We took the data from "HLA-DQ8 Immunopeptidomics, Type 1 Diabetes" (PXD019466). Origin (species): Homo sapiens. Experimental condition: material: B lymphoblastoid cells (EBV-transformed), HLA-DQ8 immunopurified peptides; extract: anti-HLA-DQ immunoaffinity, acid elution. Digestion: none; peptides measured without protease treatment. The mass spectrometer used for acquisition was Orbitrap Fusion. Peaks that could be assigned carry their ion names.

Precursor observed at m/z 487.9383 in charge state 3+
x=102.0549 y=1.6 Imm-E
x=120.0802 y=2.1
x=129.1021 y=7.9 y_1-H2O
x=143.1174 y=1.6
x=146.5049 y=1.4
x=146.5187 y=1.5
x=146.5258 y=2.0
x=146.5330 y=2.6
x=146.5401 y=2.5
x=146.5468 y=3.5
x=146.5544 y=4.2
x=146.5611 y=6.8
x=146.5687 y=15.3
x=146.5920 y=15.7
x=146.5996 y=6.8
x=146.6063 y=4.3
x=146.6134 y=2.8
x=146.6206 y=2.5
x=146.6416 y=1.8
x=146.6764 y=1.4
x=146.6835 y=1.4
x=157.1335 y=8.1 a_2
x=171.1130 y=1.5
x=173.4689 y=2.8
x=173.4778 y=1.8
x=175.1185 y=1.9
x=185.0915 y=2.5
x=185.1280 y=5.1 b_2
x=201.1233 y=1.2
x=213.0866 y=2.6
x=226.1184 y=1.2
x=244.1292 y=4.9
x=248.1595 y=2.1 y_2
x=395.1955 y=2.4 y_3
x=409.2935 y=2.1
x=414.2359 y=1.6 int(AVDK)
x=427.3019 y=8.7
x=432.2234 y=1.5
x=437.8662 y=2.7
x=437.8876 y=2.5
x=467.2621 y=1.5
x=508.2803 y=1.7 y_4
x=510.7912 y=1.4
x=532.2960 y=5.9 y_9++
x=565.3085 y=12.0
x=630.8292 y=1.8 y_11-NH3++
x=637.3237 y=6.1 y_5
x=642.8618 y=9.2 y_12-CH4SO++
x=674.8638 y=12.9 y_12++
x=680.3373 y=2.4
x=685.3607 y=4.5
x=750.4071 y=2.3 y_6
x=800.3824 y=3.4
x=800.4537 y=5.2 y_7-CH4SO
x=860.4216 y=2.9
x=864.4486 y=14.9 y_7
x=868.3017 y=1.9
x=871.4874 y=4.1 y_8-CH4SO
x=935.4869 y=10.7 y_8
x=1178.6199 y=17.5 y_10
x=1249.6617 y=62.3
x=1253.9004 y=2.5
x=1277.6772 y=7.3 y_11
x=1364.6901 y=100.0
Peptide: IAVDKANLEIM[+15.9949]TK
Posterior probability: 99%
Theoretical neutral mass: 1460.7909 Da; Precursor error: +1.5 ppm; Intensity explained: 29%; Cleavages seen: 11 of 12; Protein: HLA class II histocompatibility antigen, DR alpha chain (HLA-DRA, P01903); Precursor neutral mass: 1460.793 Da; Residues whose order the peaks leave open: T12-K13